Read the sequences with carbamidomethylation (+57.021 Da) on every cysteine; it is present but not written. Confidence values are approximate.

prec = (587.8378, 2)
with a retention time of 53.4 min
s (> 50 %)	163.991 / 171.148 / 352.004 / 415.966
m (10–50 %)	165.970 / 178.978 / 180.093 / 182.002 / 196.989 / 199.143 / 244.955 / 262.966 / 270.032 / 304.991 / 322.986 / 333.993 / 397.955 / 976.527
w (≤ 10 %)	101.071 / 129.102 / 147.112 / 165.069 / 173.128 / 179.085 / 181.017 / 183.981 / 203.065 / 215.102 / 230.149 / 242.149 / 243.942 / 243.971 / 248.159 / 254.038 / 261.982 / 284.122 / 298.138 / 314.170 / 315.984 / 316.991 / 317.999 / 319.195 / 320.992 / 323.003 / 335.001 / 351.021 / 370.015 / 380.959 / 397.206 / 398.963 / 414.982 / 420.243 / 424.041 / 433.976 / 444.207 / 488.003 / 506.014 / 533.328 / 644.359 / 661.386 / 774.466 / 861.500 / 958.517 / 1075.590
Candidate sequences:
1) VVDSLQLTATK, probability 99%
Calculated mass: 1173.6605 Da
Mass error: +0.5 ppm
Explained intensity: 20%
Cleavages seen: 10 of 10
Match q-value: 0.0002
Observed mass: 1173.661 Da
Order taken from the database: none
Interpreted peaks:
mz,ion
147.11,y1
248.16,y2
319.20,y3
420.24,y4
533.33,y5
661.39,y6
774.47,y7
861.50,y8
976.53,y9
1075.59,y10
199.14,b2
314.17,b3
129.10,y1-H2O
230.15,y2-H2O
644.36,y6-NH3
958.52,y9-H2O
171.15,a2
101.07,immonium Q

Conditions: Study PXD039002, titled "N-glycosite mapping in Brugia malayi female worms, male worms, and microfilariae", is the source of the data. Sample source (organism): Brugia malayi. Sample conditions: material: whole worms; time: adult female; treatment: PNGase F deglycosylation in 18O water; extract: total tryptic peptides (no enrichment). Digestion enzyme: trypsin. MS instrument: Q Exactive | fragmentation: HCD.